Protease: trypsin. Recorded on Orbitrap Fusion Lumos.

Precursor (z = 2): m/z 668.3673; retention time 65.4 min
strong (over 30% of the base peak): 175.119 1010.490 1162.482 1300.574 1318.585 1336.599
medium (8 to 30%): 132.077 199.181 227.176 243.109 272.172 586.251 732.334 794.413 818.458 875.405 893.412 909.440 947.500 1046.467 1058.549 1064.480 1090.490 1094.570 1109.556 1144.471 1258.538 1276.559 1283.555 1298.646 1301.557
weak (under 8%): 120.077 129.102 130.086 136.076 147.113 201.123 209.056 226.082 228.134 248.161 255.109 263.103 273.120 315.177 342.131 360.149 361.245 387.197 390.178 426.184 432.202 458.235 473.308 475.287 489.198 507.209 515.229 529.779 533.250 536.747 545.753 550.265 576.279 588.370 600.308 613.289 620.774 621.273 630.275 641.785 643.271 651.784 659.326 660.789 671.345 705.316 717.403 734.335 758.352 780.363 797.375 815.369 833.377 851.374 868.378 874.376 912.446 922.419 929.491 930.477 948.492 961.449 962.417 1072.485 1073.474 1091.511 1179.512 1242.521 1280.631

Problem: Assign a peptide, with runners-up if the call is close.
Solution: ILVTN[Deamidated]SYQQLR (0.99)

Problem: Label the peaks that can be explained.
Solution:
136.076: imm(Y)
175.119: y1
199.181: a2
227.176: b2
794.413: y6
909.440: y7
1010.490: y8
1109.556: y9

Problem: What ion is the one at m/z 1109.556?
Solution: m/z 1109.556: y9, the last 9 residues (VTNSYQQLR), charge 1+.

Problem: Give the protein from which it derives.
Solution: Annexin (g.38217, A0A1B6GE72, Cuerna arida), residues 204 to 214 (shared; other genes: 2).